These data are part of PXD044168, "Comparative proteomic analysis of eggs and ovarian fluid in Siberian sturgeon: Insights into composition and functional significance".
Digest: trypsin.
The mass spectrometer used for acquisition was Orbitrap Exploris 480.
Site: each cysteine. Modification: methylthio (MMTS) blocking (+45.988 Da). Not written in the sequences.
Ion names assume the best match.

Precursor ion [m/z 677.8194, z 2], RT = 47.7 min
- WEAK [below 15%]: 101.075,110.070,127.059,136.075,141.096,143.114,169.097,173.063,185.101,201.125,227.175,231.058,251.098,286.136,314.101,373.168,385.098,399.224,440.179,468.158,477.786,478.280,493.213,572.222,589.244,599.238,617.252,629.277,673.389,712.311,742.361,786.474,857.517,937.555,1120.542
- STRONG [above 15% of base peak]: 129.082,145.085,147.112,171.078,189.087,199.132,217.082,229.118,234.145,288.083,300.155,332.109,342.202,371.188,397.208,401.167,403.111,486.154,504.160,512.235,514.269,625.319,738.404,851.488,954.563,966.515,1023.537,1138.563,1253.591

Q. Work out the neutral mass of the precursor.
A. 1353.624 Da, which is the difference m/z − 1.00728 multiplied by 2.

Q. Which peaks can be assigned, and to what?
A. 147.11 -> y1 +K | 234.15 -> y2 +S | 397.21 -> y3 +Y | 512.24 -> y4 +D | 625.32 -> y5 +I | 738.40 -> y6 +L | 851.49 -> y7 +I | 966.52 -> y8 +D | 1023.54 -> y9 +G | 1138.56 -> y10 +D | 1253.59 -> y11 +D | 217.08 -> b2 +TD | 332.11 -> b3 +D | 504.16 -> b5 +GD | 1120.54 -> y10-18 | 314.10 -> b3-18 | 712.31 -> b7-18 | 189.09 -> a2 | 201.13 -> DI-28 internal | 227.18 -> IL internal | 229.12 -> DI internal | 288.08 -> DDG internal | 342.20 -> DIL internal | 399.22 -> GDIL internal | 401.17 -> DGDI internal | 403.11 -> DDGD internal | 136.08 -> immonium Y

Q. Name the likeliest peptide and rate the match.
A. TDDGDILIDYSK [99%]